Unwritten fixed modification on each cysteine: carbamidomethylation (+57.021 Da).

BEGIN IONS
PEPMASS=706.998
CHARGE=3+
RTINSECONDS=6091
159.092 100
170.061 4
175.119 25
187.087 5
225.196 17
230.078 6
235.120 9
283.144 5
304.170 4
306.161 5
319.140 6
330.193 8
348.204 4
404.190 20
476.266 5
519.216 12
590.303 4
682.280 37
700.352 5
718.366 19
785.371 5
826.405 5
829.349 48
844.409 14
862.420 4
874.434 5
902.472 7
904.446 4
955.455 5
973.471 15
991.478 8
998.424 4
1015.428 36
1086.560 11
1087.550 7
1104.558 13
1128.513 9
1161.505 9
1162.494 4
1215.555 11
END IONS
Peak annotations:
159.092: W immonium
829.349: y6
682.280: y5
1015.428: y7
175.119: y1
404.190: y3
718.366: b6
973.471: b8-H2O
1104.558: b9
519.216: y4
1086.560: b9-H2O
1215.555: y9
235.120: b2
1128.513: y8
330.193: b3-H2O
991.478: b8
230.078: int DN
476.266: b4
700.352: b6-H2O
904.446: b7
590.303: b5
348.204: b3
Top hit: HPLQNQWSLWFYDNDR
Reliability: 99%
Next best: n/a
Modifications: none | Theoretical neutral mass: 2117.9708 Da | Order not fixed by the main ion series: H1-P2, N14-D15

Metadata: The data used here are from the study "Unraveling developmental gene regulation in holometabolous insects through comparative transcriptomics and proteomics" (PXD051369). The sample was taken from Bombyx mori. Recorded for this sample: material: whole animal; time: egg, freshly laid (white); stage: egg. Proteins were cut into peptides with trypsin. Fragmentation: HCD; instrument: Orbitrap Exploris 480.